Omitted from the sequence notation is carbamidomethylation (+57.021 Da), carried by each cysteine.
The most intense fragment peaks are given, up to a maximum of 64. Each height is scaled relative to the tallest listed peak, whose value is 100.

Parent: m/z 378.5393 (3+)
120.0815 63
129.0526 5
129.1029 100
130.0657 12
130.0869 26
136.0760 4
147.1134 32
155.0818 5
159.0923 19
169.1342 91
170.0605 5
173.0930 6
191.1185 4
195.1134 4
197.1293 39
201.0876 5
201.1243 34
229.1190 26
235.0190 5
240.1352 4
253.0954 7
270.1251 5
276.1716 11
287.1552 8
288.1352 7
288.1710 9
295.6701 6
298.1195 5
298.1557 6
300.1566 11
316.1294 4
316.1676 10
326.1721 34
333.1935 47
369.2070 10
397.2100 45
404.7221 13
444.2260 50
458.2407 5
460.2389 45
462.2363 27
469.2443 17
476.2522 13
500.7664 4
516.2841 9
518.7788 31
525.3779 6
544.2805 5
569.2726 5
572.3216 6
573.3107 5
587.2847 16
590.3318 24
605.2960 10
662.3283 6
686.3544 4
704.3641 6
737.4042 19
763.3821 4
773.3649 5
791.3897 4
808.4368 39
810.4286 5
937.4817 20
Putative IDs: {"PVEAFKEWK": "99%"}
PTMs: none | Chemical formula: C55H80N12O14 | Share of listed intensity explained: 86% | Bonds covered: 8 of 8 | Protein: Archaemetzincin-2 (AMZ2, Q86W34) | Taxon: Homo sapiens | Neutral mass: 1132.596 Da | Residues whose order the peaks leave open: none
Marked peaks: y1-H2O (129.10), a2 (169.13), imm. F (120.08), y3-H2O (444.23), y2 (333.19), b4 (397.21), y7-H2O²⁺ (460.24), b2 (197.13), y6 (808.44), b3 (326.17), internal VE-CO (201.12), y1 (147.11), y8²⁺ (518.78), y3 (462.24), internal VE (229.12), y1-NH3 (130.09), y4 (590.33), y7 (937.48), imm. W (159.09), y5 (737.40), y7²⁺ (469.24), y6²⁺ (404.72), internal EAFK (476.25), internal VEA (300.16), internal FK (276.17), y2-NH3 (316.17), y5²⁺ (369.21), a5 (516.28), y4-NH3²⁺ (287.16), internal EW-CO (288.14), y4-H2O (572.32), internal EA-CO (173.09), y4²⁺ (295.67), internal EW-H2O (298.12), internal EA (201.09), y4-NH3 (573.31), b5 (544.28), internal EW (316.13)

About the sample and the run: Source organism: Homo sapiens. Proteins were digested with trypsin. Fragmentation: HCD.